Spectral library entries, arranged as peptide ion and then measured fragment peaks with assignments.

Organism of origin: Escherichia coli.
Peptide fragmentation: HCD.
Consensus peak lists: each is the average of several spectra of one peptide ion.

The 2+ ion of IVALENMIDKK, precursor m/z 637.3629
    101.072; 9
    110.072; 10
    116.072; 9
    120.082; 11
    129.103; 38 (y1-18)
    130.087; 7 (y1-17)
    136.077; 14
    147.114; 15 (y1)
    157.135; 14 (internal-AL-28)
    175.120; 9
    185.130; 9 (internal-AL)
    185.166; 100 (a2)
    196.062; 8
    213.161; 57 (b2)
    215.140; 12 (internal-LE-28)
    217.136; 30 (internal-MI-28)
    226.120; 7
    235.120; 8
    243.135; 8 (internal-LE)
    244.131; 8 (internal-DK)
    245.130; 34 (internal-MI)
    259.076; 9
    261.125; 8
    275.209; 21 (y2)
    277.087; 18
    284.199; 28 (b3)
    314.173; 12 (internal-ALE)
    360.195; 18
    361.197; 24
    371.194; 9
    390.237; 10 (y3)
    476.206; 9
    522.212; 9
    531.290; 28 (y9(2+))
    580.823; 12 (y10(2+))
    748.406; 15 (y6)
    877.449; 23 (y7)
    990.534; 19 (y8)
    1061.571; 67 (y9)
    1160.638; 7 (y10)
Match confidence: 0.99

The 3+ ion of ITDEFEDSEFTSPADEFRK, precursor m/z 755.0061
    178.086; 15
    185.092; 15 (internal-SP)
    187.144; 69 (a2)
    213.087; 47
    215.139; 47 (b2)
    223.108; 43
    228.134; 20
    251.102; 23
    312.155; 14 (b3-18)
    330.060; 22
    341.218; 15
    346.124; 18 (internal-TDE)
    376.150; 26
    428.037; 25
    431.725; 26 (y7(2+))
    508.004; 19
    579.327; 20 (y4)
    671.318; 52
    694.845; 17
    706.867; 31
    707.335; 20 (y12(2+))
    745.367; 39
    764.850; 17 (y13(2+))
    765.371; 20
    818.902; 40
    829.372; 26 (y14(2+))
    862.442; 100 (y7)
    900.433; 40
    902.905; 36 (y15(2+))
    949.472; 61 (y8)
    956.541; 25
    957.946; 32
    967.424; 22 (y16(2+))
    1006.474; 42
    1024.940; 68 (y17(2+))
    1050.520; 54 (y9)
    1071.571; 24
    1075.464; 58 (y18(2+))
    1197.589; 36 (y10)
    1413.665; 14 (y12)
Match confidence: 0.99